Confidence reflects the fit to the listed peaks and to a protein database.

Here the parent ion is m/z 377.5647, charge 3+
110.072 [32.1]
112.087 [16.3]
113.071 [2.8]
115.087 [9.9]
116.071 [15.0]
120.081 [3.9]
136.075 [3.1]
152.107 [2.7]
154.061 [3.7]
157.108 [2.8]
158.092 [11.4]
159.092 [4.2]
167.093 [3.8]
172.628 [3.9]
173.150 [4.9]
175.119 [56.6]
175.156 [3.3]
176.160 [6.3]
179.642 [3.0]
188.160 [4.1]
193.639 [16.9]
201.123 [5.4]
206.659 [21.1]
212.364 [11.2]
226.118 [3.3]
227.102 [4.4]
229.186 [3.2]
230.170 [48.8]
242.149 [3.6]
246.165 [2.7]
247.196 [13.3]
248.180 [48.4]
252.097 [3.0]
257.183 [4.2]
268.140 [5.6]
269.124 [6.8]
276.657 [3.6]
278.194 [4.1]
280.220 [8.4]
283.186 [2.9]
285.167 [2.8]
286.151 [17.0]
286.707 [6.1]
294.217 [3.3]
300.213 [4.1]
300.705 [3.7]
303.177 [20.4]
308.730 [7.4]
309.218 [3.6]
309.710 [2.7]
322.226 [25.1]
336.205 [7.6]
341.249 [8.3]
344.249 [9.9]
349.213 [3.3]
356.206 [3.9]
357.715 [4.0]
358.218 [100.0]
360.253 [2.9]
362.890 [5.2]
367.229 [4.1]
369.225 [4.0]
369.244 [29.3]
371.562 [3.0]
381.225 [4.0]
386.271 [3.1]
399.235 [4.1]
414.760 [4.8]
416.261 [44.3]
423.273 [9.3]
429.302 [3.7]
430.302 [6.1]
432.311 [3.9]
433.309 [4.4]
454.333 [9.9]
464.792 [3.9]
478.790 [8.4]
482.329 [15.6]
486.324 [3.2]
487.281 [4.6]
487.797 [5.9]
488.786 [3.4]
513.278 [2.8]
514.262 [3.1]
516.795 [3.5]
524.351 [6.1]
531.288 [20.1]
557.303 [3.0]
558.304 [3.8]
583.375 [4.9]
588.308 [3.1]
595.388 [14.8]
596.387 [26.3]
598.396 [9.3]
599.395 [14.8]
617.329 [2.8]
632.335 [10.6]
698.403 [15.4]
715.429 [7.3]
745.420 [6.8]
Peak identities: immonium R-NH3 112.087; y1-H2O 157.108; y1-NH3 158.092; y1 175.119; b1++ 193.639; intact tag 230.170; y2-H2O 285.167; y2-NH3 286.151; b3++ 300.705; y2 303.177; b4-H2O++ 349.213; b4++ 358.218; precursor-H2O+++ 371.562; b1 386.271; y3-NH3 399.235; b5++ 414.760; y3 416.261; b6++ 478.790; b2-NH3 482.329; y4-H2O 513.278; y4-NH3 514.262; y4 531.288; b3-NH3 583.375; y5 632.335; b4-NH3 698.403; b4 715.429; y6 745.420
Possible identities:
1) (tmt)-RLTDLQR 0.99
Formula: C45[13C]4H88N15[15N]O14
Error: -4.2 ppm
Share of listed intensity explained: 46%
Bonds covered: 6 of 6
Protein: Filamin C (FLNC, A0A3Q2HZB0)
Measured neutral mass: 1129.672 Da
Residues whose order the peaks leave open: none

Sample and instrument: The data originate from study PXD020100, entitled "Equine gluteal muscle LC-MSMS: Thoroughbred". The sample was prepared from Equus caballus. Recorded for this sample: strain: Thoroughbred; material: gluteus medius muscle; mixed groups: 5 RER-susceptible and 5 control horses in one TMT11 multiplex. The protease here was trypsin. Instrument | Q Exactive HF.